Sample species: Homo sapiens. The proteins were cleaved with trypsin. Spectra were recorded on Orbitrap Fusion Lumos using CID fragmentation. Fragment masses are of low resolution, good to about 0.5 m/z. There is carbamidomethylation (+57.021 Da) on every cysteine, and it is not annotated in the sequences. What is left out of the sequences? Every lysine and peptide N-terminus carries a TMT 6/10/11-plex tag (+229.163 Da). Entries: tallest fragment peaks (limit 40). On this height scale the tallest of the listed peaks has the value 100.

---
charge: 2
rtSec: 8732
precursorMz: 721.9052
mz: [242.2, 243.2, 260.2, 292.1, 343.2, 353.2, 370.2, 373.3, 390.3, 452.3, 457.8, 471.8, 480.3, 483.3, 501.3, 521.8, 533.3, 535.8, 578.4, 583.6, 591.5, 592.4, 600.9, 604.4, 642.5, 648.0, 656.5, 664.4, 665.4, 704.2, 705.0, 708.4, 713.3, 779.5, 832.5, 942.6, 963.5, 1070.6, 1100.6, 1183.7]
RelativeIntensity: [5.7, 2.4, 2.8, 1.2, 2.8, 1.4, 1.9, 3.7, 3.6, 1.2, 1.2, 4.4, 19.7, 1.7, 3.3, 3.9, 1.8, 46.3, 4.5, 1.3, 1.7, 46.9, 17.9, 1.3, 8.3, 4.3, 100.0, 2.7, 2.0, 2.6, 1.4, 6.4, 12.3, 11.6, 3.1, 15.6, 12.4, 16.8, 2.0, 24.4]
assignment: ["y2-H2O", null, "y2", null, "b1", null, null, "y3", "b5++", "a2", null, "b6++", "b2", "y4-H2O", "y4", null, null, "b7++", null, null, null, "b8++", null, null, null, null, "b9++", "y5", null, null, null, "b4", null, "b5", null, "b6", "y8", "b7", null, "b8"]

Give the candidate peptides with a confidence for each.
IHPMAYQLQL
Est. probability: 99%